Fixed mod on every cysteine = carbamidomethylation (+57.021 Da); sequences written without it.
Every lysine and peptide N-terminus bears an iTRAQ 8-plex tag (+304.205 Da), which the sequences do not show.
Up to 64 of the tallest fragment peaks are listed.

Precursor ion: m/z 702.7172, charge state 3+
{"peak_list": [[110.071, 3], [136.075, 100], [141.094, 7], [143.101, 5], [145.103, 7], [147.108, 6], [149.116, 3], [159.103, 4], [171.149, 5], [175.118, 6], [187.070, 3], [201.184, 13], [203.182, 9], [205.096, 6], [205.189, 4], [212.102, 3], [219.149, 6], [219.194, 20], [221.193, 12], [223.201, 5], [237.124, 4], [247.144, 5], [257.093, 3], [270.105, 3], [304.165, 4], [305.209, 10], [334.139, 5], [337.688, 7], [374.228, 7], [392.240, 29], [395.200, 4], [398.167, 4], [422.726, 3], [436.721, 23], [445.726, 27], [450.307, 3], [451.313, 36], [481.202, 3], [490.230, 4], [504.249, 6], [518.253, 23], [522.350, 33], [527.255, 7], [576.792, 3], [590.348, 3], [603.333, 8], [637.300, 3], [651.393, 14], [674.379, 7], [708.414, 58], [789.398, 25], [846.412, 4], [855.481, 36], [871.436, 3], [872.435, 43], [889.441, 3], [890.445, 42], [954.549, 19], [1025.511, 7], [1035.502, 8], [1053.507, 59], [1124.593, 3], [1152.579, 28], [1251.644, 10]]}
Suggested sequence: SPNADTYVVFGEAK (99%)
Mods: only the fixed ones
Chemical formula: C81[13C]14H148N22[15N]2O29
Error: +2.1 ppm
Share of listed intensity explained: 70%
Protein match: NAC-A/B domain-containing protein (PTTT1_LOCUS22603, A0A8J9TLS6)
Position in protein: 92-105
Organism: Phaeodactylum tricornutum
Fragment assignments:
136.08 Imm-Y
187.07 int AD
205.10 int FG
212.10 int PN
219.15 int VF-CO
247.14 int VF
304.17 int VFG
305.21 cleaved tag
334.14 int FGE
392.24 b1
398.17 int PNAD
451.31 y1
522.35 y2
603.33 b3
651.39 y3
674.38 b4
708.41 y4
789.40 b5
855.48 y5
872.44 b6-H2O
890.45 b6
954.55 y6
1025.51 a7
1035.50 b7-H2O
1053.51 b7
1152.58 b8
1251.64 b9

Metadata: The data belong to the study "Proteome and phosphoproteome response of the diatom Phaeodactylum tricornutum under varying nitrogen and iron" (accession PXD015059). The sample was obtained from Phaeodactylum tricornutum. Digestion of the proteins employed trypsin. Instrument = LTQ Orbitrap Velos.